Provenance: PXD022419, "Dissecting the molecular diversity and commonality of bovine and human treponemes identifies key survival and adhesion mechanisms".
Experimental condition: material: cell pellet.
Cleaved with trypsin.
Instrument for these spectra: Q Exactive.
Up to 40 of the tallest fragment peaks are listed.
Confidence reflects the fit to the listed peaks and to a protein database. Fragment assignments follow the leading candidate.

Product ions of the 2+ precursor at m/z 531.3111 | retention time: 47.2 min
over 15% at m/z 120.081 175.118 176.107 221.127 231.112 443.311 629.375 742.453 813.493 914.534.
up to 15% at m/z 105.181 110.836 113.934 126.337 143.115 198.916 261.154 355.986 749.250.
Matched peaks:
175.118: y1 +R
629.375: y5
742.453: y6 +L
813.493: y7 +A
914.534: y8 +T
231.112: b2-H2O
221.127: a2
120.081: imm. F
Best candidate: FTALQNIVR
Match confidence: 0.99
PTMs: none
Chemical formula: C48H80N14O13
Theoretical neutral mass: 1060.6029 Da
Error: +4.4 ppm
Share of listed intensity explained: 69%
Source protein: Valine--tRNA ligase (valS, A0AA87NSA3)
Protein positions: 747-755
Observed mass: 1060.608 Da
Order not fixed by the main ion series: Q5-V8